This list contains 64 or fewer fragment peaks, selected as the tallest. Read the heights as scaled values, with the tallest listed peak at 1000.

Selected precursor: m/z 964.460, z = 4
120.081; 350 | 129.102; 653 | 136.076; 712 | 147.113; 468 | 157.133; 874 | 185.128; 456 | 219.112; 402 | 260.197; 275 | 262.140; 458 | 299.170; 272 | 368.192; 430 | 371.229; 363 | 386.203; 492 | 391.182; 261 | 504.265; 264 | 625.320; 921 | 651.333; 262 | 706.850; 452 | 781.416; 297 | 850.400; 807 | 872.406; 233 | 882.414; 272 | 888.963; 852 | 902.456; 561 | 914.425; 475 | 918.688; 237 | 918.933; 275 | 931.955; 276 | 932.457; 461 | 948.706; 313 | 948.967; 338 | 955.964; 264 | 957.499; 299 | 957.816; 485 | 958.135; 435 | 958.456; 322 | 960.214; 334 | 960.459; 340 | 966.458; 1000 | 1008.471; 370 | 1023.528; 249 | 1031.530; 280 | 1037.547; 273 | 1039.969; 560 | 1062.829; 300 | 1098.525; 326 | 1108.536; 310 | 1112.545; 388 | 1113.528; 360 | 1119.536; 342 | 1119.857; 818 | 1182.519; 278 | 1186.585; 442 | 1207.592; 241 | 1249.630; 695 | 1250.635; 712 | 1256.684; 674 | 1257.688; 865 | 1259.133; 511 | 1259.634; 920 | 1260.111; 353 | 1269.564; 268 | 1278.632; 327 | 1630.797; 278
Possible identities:
* AINSLGIHVLDSSRPTDPLSHSSNSSSEPAM(+15.99)FIEDK (90%)
Modified residues: oxidation on M31
Calculated mass: 3853.8429 Da
Cleavages seen: 14 of 35
Protein's organism: Homo sapiens
Residues the ladder does not order: A1-I2, G6-I7, H8-D17, P18-S20, H21-S25, S26-E28, P29-M31
Peak labels:
966.458,y8
157.133,a2
888.963,b17 2+
129.102,y1-H2O
902.456,y8-CH4SO
1039.969,y19 2+
386.203,b4
147.113,y1
262.140,y2
185.128,b2
368.192,b4-H2O
371.229,internal-SLGI
120.081,Imm-F
1119.536,y31 3+
960.459,precursor-NH3 4+ 13C
960.214,precursor-NH3 4+
1062.829,y29 3+
1037.547,b20 2+
299.170,b3
1269.564,y11
504.265,y4
651.333,y5
391.182,y3

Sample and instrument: The analysed material came from Homo sapiens. Conditions of this sample: run type: fraction series; strain: HEK293; material: cells; dose: 250 µg peptide; fraction: 03. Proteolysis was carried out with trypsin. Fragmentation was carried out by HCD.